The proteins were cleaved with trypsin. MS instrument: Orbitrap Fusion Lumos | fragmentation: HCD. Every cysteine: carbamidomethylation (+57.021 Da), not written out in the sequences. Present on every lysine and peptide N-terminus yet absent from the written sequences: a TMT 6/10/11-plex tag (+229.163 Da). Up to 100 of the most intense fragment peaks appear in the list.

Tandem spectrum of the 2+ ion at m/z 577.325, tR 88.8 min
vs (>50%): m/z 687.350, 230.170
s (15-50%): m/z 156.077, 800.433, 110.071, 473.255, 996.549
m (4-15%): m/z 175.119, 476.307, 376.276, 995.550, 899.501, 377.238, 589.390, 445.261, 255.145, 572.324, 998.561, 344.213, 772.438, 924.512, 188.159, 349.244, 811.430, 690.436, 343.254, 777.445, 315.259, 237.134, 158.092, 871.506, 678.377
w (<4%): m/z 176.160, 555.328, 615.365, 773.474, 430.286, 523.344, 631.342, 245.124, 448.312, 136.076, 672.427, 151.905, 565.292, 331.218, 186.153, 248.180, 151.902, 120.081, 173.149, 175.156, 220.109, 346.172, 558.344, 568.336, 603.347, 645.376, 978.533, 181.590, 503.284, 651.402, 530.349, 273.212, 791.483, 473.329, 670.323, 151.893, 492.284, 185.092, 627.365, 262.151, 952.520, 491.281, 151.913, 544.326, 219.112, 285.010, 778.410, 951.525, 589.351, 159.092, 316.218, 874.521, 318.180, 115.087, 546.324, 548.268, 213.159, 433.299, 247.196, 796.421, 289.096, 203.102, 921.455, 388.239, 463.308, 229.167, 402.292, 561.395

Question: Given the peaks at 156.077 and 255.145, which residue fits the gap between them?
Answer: The residue matching the gap of 99.068 is valine (V), residue mass 99.068.

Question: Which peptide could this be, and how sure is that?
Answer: NEVDLVVH - 99%

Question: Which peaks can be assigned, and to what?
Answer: y1 at 156.077; y2 at 255.145; b1 at 344.213; b2 at 473.255; b3 at 572.324; b4 at 687.350; b5 at 800.433; b6 at 899.501; b7 at 998.561; y2-H2O at 237.134; b4-NH3 at 670.323; a1 at 316.218; a2 at 445.261; a3 at 544.326; a5 at 772.438; a6 at 871.506; int. LV at 213.159; Imm-H at 110.071; whole tag at 230.170

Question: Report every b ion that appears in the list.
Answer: b1, b2, b3, b4, b5, b6 and b7.

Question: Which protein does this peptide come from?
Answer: Porphobilinogen deaminase (HMBS, A0A8D2ACQ4), residues 144 to 151 (other genes whose proteins hold it: 9).